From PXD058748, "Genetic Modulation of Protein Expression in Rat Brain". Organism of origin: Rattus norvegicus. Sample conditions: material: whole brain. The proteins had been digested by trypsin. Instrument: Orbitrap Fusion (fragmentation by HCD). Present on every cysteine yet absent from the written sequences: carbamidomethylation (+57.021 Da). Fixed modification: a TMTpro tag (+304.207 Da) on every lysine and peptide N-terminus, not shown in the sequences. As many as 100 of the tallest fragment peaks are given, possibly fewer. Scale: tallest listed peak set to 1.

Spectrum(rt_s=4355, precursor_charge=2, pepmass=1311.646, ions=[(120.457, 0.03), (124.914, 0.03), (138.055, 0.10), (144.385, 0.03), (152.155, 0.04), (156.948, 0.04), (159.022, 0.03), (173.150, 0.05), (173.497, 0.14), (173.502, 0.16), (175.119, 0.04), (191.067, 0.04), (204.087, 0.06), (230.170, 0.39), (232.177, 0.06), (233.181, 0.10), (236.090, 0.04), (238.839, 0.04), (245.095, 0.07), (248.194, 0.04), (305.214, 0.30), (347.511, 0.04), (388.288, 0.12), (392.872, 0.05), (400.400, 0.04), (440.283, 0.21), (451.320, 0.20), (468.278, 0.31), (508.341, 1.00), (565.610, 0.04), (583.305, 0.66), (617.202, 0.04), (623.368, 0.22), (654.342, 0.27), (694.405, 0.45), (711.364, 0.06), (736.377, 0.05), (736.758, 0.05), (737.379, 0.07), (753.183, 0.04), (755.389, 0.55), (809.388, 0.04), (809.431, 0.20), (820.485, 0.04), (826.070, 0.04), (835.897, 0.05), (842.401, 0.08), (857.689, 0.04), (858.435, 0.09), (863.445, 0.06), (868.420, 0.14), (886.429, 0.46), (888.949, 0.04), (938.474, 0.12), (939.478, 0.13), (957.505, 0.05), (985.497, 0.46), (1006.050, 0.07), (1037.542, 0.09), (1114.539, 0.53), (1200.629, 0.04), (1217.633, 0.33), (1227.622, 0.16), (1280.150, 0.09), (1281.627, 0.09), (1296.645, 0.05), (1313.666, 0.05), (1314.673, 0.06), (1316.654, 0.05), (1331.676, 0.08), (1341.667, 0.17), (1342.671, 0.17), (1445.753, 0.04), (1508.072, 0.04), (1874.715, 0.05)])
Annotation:
mz,ion
245.10,int. PM[Oxidation]
305.21,whole tag
440.28,a1
451.32,y1
468.28,b1
508.34,y2
583.31,b2
623.37,y3
654.34,b3
694.41,y4
737.38,b4-H2O
755.39,b4
809.43,y5
858.44,a5
868.42,b5-H2O
886.43,b5
938.47,y6
939.48,y6 13C
957.51,a6
985.50,b6
1037.54,y7
1114.54,b7
1217.63,y9-CH4SO
1227.62,b8
1281.63,y9
1313.67,a9
1314.67,a9 13C
1331.68,y10-CH4SO
1341.67,b9
1342.67,b9 13C
Likeliest peptide: YDATMVEINPM[Oxidation]VEDADGK, 99%
Molecular formula: C100[13C]14H182N22[15N]4O39S2; Calculated monoisotopic mass: 2621.2850 Da; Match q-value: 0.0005; Measured neutral mass: 2621.277 Da; Order taken from the database: P10-M11